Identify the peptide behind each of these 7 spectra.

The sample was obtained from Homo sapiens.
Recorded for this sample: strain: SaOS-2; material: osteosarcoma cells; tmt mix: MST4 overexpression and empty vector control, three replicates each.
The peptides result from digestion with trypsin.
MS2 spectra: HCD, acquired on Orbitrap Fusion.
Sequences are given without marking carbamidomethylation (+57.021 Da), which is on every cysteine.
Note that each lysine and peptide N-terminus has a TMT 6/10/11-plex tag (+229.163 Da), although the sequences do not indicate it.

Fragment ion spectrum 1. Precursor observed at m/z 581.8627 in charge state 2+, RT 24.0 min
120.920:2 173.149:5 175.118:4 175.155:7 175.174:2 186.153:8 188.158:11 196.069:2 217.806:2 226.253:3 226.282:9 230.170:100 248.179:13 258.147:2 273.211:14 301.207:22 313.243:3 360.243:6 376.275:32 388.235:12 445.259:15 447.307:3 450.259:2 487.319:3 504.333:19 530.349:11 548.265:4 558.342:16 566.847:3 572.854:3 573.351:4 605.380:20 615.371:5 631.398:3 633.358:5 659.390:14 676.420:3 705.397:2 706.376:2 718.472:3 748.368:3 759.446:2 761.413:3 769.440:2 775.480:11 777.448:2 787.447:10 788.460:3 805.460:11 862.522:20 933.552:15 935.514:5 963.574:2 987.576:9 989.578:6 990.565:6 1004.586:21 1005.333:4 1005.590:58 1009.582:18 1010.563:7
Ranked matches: {"ASGLTQK": "99%"}
Stretches of unproven order: none
Ions assigned:
y1+ +K: 376.28
y2+ +Q: 504.33
y3+ +T: 605.38
y4+ +L: 718.47
y5+ +G: 775.48
y6+ +S: 862.52
b1+ +A: 301.21
b2+ +S: 388.24
b3+ +G: 445.26
b4+ +L: 558.34
b5+ +T: 659.39
b6+ +Q: 787.45
b6-H2O+: 769.44
a1+: 273.21
a2+: 360.24
a4+: 530.35
a5+: 631.40
prec-H2O++: 572.85
prec-NH3++: 573.35
tag ion: 230.17

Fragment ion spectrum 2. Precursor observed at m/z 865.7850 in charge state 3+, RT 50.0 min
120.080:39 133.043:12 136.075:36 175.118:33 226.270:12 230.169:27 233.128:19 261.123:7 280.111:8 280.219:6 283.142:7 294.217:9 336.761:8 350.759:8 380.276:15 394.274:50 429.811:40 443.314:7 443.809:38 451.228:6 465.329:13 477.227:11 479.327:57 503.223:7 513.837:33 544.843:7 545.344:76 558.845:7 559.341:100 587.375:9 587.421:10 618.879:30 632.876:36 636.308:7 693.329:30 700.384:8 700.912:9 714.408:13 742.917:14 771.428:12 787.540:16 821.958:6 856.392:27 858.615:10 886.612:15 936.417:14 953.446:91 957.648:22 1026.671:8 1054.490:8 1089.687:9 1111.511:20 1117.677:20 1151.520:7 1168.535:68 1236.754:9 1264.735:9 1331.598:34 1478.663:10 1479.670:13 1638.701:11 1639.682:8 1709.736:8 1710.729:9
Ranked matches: {"KLSVACFYGGTPYGGQFER": "99%"}
Protein: Nucleolar RNA helicase 2 (DDX21, Q9NR30); Protein positions: 286-304; Stretches of unproven order: G15-Q16, F17-E18
Ions assigned:
y1+ +R: 175.12
y3+ +FE: 451.23
y5+ +GQ: 636.31
y6+ +G: 693.33
y7+ +Y: 856.39
y8+ +P: 953.45
y8++: 477.23
y9+ +T: 1054.49
y10+ +G: 1111.51
y11+ +G: 1168.54
y12+ +Y: 1331.60
y13+ +F: 1478.66
y14+ +C: 1638.70
y15+ +A: 1709.74
b1+ +K: 587.42
b1++: 294.22
b2++ +L: 350.76
b3+ +S: 787.54
b3++: 394.27
b4+ +V: 886.61
b4++: 443.81
b5+ +A: 957.65
b5++: 479.33
b6+ +C: 1117.68
b6++: 559.34
b7+ +F: 1264.74
b7++: 632.88
b8++ +Y: 714.41
b9++ +G: 742.92
b10++ +G: 771.43
b11++ +T: 821.96
y8-NH3+: 936.42
a4+: 858.62
a6+: 1089.69
a7+: 1236.75
internal PY-CO: 233.13
internal PY: 261.12
internal PYGGQ: 503.22
imm. F: 120.08
imm. C(cam): 133.04
imm. Y: 136.08
tag ion: 230.17
y13+ isotope: 1479.67
y15+ isotope: 1710.73

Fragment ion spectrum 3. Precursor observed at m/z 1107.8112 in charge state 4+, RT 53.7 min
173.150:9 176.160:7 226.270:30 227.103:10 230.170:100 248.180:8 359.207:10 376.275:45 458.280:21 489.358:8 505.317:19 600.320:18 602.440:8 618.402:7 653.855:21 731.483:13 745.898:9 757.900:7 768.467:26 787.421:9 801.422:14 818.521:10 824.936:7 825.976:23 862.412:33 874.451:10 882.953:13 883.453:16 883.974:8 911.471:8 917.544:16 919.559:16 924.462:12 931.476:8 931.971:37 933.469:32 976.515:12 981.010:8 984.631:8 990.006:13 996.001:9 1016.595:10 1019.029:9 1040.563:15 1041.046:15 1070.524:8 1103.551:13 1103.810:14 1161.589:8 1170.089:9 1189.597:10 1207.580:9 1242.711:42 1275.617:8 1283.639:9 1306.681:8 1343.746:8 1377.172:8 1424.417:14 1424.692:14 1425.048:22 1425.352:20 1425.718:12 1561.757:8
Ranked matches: {"PTGDFDSKPSWADQVEEEGEDDKCVTSELLK": "99%"}
Protein: Eukaryotic translation initiation factor 3 subunit G (EIF3G, O75821); Protein positions: 2-32; Stretches of unproven order: P1-D4, F5-D6, S7-K8, P9-S10, W11-A12, G19-D21, K23-V25
Ions assigned:
y1+ +K: 376.28
y2+ +L: 489.36
y3+ +L: 602.44
y4+ +E: 731.48
y5+ +S: 818.52
y6+ +T: 919.56
y9++ +KCV: 768.47
y10++ +D: 825.98
y13++ +GED: 976.52
y14++ +E: 1041.05
y16++ +EE: 1170.09
y18++ +QV: 1283.64
y23++: 1561.76
y25+++ +SK: 1189.60
b4+: 600.32
b6+ +FD: 862.41
b8+ +SK: 1306.68
b8++: 653.86
b10++ +PS: 745.90
b12++ +WA: 874.45
b13++ +D: 931.97
b14++ +Q: 996.00
y16-NH3++: 1161.59
prec-NH3++++: 1103.55
tag ion: 230.17
prec-NH3++++ isotope: 1103.81

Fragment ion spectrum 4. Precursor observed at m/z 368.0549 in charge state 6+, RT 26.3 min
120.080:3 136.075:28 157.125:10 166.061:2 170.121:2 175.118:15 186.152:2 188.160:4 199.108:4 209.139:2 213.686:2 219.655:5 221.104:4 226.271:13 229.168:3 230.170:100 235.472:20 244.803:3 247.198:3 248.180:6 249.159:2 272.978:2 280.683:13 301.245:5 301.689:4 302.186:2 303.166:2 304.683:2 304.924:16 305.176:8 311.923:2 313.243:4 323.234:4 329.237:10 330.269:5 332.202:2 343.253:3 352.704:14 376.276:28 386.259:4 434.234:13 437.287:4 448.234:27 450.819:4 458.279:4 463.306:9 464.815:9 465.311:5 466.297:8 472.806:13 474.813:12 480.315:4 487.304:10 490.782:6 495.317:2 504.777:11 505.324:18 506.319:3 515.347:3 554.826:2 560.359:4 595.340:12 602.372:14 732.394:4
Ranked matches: {"VHEHYLVHKPEK": "99%"}
Protein: Quinone oxidoreductase-like protein 1 (CRYZL1, O95825); Protein positions: 105-116; Stretches of unproven order: V7-H8
Ions assigned:
y1+ +K: 376.28
y2+ +E: 505.32
y3+ +P: 602.37
y3++: 301.69
y4++ +K: 480.32
b1+ +V: 329.24
b2+ +H: 466.30
b3+ +E: 595.34
b4+ +H: 732.39
b4+++: 244.80
b5++ +Y: 448.23
b6++ +L: 504.78
y2-H2O+: 487.30
a1+: 301.25
imm. Y: 136.08
tag ion: 230.17

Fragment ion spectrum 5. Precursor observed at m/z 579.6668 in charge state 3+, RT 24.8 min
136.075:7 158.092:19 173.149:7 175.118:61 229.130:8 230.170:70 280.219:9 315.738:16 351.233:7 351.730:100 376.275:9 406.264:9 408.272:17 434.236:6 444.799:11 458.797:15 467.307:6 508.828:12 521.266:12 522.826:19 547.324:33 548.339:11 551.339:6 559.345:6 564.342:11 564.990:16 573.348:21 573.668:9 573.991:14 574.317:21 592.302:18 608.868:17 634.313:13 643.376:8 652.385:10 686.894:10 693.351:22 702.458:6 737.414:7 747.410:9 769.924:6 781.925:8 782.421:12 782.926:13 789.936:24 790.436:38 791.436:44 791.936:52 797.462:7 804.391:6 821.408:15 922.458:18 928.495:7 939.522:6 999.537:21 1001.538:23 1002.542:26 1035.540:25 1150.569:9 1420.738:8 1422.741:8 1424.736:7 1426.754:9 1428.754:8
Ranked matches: {"KDLTQTASSTAR": "99%"}
Protein: Myoferlin (MYOF, Q9NZM1); Protein positions: 1029-1040; Stretches of unproven order: S9-A11
Ions assigned:
y1+ +R: 175.12
y4+ +STA: 434.24
y5+ +S: 521.27
y6+ +A: 592.30
y7+ +T: 693.35
y8+ +Q: 821.41
y9+ +T: 922.46
y10+ +L: 1035.54
y11+ +D: 1150.57
b2+ +KD: 702.46
b2++: 351.73
b3++ +L: 408.27
b4++ +T: 458.80
b5++ +Q: 522.83
b6++ +T: 573.35
b7++ +A: 608.87
b8++ +S: 652.39
y1-NH3+: 158.09
y2-NH3+: 229.13
y8-NH3+: 804.39
b6-H2O++: 564.34
b8-H2O++: 643.38
b9-H2O++: 686.89
b10-H2O++: 737.41
prec-H2O+++: 573.67
prec-NH3+++: 573.99
tag ion: 230.17

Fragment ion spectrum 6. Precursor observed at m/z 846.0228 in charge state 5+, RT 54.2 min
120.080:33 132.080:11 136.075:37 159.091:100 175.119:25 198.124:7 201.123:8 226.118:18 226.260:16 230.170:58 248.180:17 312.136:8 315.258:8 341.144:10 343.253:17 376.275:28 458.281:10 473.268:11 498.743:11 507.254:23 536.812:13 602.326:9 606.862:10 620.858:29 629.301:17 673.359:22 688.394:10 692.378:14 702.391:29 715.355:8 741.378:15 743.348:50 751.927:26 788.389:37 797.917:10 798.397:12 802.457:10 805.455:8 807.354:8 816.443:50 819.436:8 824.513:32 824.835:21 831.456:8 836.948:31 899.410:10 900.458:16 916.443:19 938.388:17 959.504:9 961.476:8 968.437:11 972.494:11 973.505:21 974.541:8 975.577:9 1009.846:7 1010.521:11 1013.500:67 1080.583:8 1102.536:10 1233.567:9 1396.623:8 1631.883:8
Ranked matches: {"LDKPCPAYVEPMTVVCHLEGSGQWPQDAEAVQR": "90%"}
Protein: Nucleolar protein 6 (NOL6, Q9H6R4); Protein positions: 724-756; Stretches of unproven order: K3-C5, P6-A7, P11-H17, L18-Q23, E29-Q32
Ions assigned:
y1+ +R: 175.12
y5+: 602.33
y6+ +A: 673.36
y7+ +D: 788.39
y8+ +Q: 916.44
y9+ +P: 1013.50
y9++: 507.25
b1+ +L: 343.25
b2+ +D: 458.28
b5++ +KPC: 536.81
b7++ +PA: 620.86
b8++ +Y: 702.39
b9++ +V: 751.93
b10+ +E: 1631.88
b10++: 816.44
b17+++: 819.44
b23+++: 1009.85
y8-NH3+: 899.41
y9-NH3++: 498.74
b13-NH3++: 972.49
a1+: 315.26
internal PQ-CO: 198.12
internal TV: 201.12
internal PQ: 226.12
internal PQD: 341.14
imm. Y: 136.08
imm. W: 159.09
tag ion: 230.17

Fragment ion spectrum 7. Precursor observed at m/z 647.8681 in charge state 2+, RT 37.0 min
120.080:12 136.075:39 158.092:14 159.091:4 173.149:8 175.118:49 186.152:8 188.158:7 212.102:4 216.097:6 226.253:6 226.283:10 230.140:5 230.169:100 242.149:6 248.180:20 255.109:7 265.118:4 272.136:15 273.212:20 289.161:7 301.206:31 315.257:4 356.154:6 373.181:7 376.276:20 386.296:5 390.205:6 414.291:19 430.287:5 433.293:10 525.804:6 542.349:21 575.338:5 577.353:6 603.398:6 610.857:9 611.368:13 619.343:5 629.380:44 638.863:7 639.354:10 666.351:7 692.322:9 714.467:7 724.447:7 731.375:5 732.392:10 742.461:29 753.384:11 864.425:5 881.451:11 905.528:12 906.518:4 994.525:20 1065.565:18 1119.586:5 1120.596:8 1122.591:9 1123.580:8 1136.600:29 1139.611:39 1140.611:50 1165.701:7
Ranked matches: {"ALQSLYTNR": "99%"}
Protein: Cohesin subunit SA-1 (STAG1, Q8WVM7); Protein positions: 353-361; Stretches of unproven order: none
Ions assigned:
y1+ +R: 175.12
y2+ +N: 289.16
y3+ +T: 390.21
y5+ +LY: 666.35
y6+ +S: 753.38
y7+ +Q: 881.45
y8+ +L: 994.53
b1+ +A: 301.21
b2+ +L: 414.29
b3+ +Q: 542.35
b4+ +S: 629.38
b5+ +L: 742.46
b6+ +Y: 905.53
y1-NH3+: 158.09
y2-NH3+: 272.14
y3-NH3+: 373.18
y7-NH3+: 864.43
b4-H2O+: 611.37
b5-H2O+: 724.45
a1+: 273.21
a2+: 386.30
a5+: 714.47
prec-H2O++: 638.86
prec-NH3++: 639.35
internal QS: 216.10
internal LQ: 242.15
internal YT: 265.12
imm. Y: 136.08
tag ion: 230.17